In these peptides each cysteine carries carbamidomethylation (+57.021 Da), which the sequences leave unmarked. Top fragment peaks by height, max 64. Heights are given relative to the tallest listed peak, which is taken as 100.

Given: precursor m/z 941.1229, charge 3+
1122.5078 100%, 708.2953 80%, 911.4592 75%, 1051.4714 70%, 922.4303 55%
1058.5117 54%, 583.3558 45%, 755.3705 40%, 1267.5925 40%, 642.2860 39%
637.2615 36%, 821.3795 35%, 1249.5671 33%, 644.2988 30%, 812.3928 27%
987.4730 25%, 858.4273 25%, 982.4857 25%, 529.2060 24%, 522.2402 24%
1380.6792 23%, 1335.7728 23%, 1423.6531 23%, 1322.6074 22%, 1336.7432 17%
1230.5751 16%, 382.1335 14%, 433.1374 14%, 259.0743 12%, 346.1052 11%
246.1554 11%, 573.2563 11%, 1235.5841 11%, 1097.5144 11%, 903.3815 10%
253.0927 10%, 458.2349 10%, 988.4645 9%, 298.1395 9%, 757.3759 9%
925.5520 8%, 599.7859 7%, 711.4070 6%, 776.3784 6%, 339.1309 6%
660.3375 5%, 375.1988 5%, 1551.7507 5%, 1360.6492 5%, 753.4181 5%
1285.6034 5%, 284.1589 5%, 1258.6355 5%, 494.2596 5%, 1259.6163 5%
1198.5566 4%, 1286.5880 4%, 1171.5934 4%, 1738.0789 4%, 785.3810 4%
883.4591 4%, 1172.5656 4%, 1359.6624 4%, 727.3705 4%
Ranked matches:
#1 DHEFILGVADTSITSLAETLADM(+15.99)EAR	0.99
Elemental formula: C120H193N31O45S | Theoretical neutral mass: 2820.3488 Da | Precursor error: -0.7 ppm | Bond coverage: 23 of 25 | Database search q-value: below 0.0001 | Protein: Isocitrate lyase (SMACR_05989, A0A8S8ZY88) | Species: Sordaria macrospora | Measured neutral mass: 2820.347 Da
Assigned peaks:
- 246.1554: y2
- 253.0927: b2
- 375.1988: y3
- 382.1335: b3
- 458.2349: y4-CH4SO
- 522.2402: y4
- 529.2060: b4
- 599.7859: b11²⁺
- 637.2615: y5
- 642.2860: b5
- 644.2988: y6-CH4SO
- 708.2953: y6
- 727.3705: a6
- 755.3705: b6
- 812.3928: b7
- 821.3795: y7
- 858.4273: y8-CH4SO
- 883.4591: a8
- 911.4592: b8
- 922.4303: y8
- 982.4857: b9
- 987.4730: y9-CH4SO
- 1051.4714: y9
- 1058.5117: y10-CH4SO
- 1097.5144: b10
- 1122.5078: y10
- 1171.5934: y11-CH4SO
- 1198.5566: b11
- 1235.5841: y11
- 1267.5925: b12-H2O
- 1285.6034: b12
- 1322.6074: y12
- 1359.6624: y13-CH4SO
- 1380.6792: b13-H2O
- 1423.6531: y13

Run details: The sample was taken from Sordaria macrospora. Sample details: strain: R19027 (wild type); genotype: wild type; genome: PRJNA391581; material: mycelium; time: 7 days; medium: BMM liquid medium; method: trypsin digestion, pH 8. The enzyme used for digestion was trypsin.